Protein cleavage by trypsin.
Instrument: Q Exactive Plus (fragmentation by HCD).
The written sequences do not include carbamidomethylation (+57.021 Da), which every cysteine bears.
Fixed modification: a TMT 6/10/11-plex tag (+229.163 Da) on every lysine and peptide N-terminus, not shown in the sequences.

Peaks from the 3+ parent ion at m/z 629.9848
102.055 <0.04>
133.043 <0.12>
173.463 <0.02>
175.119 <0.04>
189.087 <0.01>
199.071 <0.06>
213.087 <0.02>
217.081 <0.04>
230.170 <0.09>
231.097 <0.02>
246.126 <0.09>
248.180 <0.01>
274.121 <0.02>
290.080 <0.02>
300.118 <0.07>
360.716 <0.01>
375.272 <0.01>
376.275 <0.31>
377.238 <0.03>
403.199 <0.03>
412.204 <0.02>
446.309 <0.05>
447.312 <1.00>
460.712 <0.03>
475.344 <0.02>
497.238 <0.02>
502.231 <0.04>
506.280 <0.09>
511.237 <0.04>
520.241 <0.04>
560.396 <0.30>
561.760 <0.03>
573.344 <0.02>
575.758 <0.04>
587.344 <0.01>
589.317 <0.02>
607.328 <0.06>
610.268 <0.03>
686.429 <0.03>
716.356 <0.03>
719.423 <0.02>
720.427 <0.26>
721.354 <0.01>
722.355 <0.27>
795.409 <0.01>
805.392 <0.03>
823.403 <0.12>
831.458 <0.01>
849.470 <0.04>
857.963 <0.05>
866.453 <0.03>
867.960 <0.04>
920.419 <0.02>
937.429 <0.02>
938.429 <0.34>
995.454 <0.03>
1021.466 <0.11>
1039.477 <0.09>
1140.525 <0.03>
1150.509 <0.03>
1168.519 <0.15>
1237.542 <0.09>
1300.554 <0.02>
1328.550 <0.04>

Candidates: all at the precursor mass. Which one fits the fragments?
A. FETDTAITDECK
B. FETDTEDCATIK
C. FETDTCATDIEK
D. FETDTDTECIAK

Which one? D, FETDTDTECIAK. How many b and y ions does each candidate match? 6 for A, 6 for B, 6 for C and 15 for D.

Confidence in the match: near certain
What each peak is:
mz,ion
102.055,imm. E
133.043,imm. C(cam)
189.087,TD-CO internal
199.071,TD-H2O internal
213.087,ET-H2O internal
217.081,TD internal
230.170,tag ion
231.097,ET internal
246.126,CI-CO internal
274.121,CI internal
290.080,EC internal
360.716,y4^2
376.275,y1
377.238,b1
447.312,y2
506.280,b2
560.396,y3
589.317,b3-H2O
607.328,b3
720.427,y4
722.355,b4
795.409,a5
805.392,b5-H2O
823.403,b5
831.458,y5-H2O
849.470,y5
920.419,b6-H2O
938.429,b6
1021.466,b7-H2O
1039.477,b7
1140.525,a8
1150.509,b8-H2O
1168.519,b8
1300.554,a9
1328.550,b9